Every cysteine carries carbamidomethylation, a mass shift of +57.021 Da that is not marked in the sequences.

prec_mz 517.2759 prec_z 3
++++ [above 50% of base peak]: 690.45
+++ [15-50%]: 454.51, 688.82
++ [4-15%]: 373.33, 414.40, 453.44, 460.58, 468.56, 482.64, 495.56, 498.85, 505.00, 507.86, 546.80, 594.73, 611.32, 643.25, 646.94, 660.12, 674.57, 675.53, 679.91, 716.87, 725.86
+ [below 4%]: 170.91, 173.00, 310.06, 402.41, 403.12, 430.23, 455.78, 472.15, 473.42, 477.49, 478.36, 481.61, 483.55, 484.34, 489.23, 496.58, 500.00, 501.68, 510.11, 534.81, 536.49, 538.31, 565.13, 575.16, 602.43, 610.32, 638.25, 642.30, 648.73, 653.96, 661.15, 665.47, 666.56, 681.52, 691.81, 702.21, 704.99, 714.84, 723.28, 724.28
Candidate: VASAEQHPQADRLK
Assignment confidence: 0.99
Theoretical neutral mass: 1548.8009 Da
Explained intensity: 37%
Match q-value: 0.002
Protein match: Phenylalanine--tRNA ligase beta subunit (pheT, B2UP38)
Taxon: Akkermansia muciniphila
Measured neutral mass: 1548.806 Da
Residues the ladder does not order: P8-K14
Ion assignments: y7^2 = 414.40; y8^2 = 482.64; y9^2 = 546.80; y10^2 = 611.32; y11^2 = 646.94; y12^2 = 690.45; y13^2 = 725.86; b7 = 723.28

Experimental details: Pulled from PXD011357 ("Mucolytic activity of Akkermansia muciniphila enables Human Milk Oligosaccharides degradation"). Material from Akkermansia muciniphila ATCC BAA-835 was analysed. Sample conditions: strain: Muc T (ATCC BAA-835); material: cells; genotype: wild type; medium: basal medium with 0.5% purified mucin; time: 15 h. Peptides were produced with trypsin as the protease. Measured on LTQ Orbitrap (CID). Fragment tolerance: 0.5 m/z.